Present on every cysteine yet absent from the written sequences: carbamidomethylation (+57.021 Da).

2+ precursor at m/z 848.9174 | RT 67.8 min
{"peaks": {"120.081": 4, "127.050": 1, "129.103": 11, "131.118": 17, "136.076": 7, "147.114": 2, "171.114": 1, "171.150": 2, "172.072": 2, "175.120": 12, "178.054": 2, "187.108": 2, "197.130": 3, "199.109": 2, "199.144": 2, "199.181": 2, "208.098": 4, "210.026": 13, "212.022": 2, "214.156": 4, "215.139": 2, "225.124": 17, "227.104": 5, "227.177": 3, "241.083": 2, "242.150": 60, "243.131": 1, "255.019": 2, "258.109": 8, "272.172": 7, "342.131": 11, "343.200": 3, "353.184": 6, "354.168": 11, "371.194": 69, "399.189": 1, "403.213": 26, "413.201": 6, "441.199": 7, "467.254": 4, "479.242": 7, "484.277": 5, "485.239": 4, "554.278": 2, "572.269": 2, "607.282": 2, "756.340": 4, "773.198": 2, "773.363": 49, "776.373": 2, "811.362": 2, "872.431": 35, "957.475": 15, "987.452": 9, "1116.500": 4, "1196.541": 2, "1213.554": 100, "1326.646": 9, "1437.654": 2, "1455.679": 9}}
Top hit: LQELPEDVPTGDMPR
P(correct): 99%
Formula: C72H117N19O26S; Intensity explained: 80%; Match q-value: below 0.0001; From protein: DNA helicase (BN1205_103650, B9PP25); Organism: Toxoplasma gondii; Measured neutral mass: 1695.820 Da; Residues whose order the peaks leave open: L1-Q2, P9-D12
What each peak is:
| m/z | ion |
|---|---|
| 1213.55 | y11 |
| 371.19 | b3 |
| 242.15 | b2 |
| 773.36 | y7 |
| 872.43 | y8 |
| 403.21 | y3 |
| 225.12 | b2-17 |
| 175.12 | y1 |
| 354.17 | b3-17 |
| 342.13 | PED internal |
| 1455.68 | y13 |
| 1326.65 | y12 |
| 987.45 | y9 |
| 258.11 | QE internal |
| 441.20 | PEDV internal |
| 272.17 | y2 |
| 413.20 | DVPT internal |
| 353.18 | b3-18 |
| 484.28 | b4 |
| 227.10 | PE internal |
| 1116.50 | y10 |
| 756.34 | y7-17 |
| 467.25 | b4-17 |
| 214.16 | a2 |
| 197.13 | VP internal |
| 343.20 | a3 |
| 199.11 | PT internal |
| 607.28 | y11^2 |
| 171.11 | PT-28 internal |

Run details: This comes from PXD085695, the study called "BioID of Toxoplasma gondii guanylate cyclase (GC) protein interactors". The sample was sourced from Toxoplasma gondii RH. Recorded for this sample: strain: RH; material: tachyzoites (purified from human foreskin fibroblasts); treatment: biotin 160 µM; time: 18 h; medium: D10 medium on human foreskin fibroblasts; extract: streptavidin pull-down of biotinylated proteins, on-bead trypsin digest. Digestion enzyme: trypsin. Measurements were performed with Q Exactive as the instrument.